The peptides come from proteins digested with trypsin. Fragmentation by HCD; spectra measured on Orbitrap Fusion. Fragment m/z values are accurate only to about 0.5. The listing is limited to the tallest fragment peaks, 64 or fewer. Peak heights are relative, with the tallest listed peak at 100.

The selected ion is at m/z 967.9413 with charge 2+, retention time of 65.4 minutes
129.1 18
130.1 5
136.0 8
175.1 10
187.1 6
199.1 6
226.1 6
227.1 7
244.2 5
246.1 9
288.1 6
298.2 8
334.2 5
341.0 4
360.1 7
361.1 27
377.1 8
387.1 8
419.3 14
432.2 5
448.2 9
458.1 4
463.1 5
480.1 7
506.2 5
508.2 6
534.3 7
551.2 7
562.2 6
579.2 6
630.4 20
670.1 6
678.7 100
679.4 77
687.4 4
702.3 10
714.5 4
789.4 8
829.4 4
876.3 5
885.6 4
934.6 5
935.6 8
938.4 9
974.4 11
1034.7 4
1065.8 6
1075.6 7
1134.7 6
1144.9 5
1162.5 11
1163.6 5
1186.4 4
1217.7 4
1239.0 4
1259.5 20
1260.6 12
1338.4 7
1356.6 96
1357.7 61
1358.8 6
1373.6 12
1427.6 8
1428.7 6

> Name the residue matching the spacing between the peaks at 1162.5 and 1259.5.
The match is proline (P): gap 97.0, residue mass 97.1.

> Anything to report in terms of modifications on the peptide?
None.

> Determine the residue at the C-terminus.
Arginine [R].

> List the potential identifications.
MNDFAPPSTGQSPADMLR
Est. probability: 0.99

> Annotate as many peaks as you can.
y1 = 175.1, b2 = 246.1, y2 = 288.1, b3 = 361.1, y3 = 419.3, a4 = 480.1, b4 = 508.2, y4 = 534.3, a5 = 551.2, b5-17 = 562.2, b5 = 579.2, y12^2 = 630.4, y13^2 = 678.7, y6 = 702.3, y14^2 = 714.5, y7 = 789.4, y9 = 974.4, y10 = 1075.6, y11 = 1162.5, y11+i = 1163.6, y12 = 1259.5, y12+i = 1260.6, y13 = 1356.6, y13+i = 1357.7, a14 = 1373.6, y14 = 1427.6, y14+i = 1428.7

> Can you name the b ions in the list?
b2, b3, b4 and b5.

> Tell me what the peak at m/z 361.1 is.
Ion: b3. m/z: 361.1. Corresponds to the first 3 residues (MND), charge 1+.

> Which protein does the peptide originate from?
Coatomer subunit alpha (copa.L, A0A8J0TIC5), residues 234 to 251.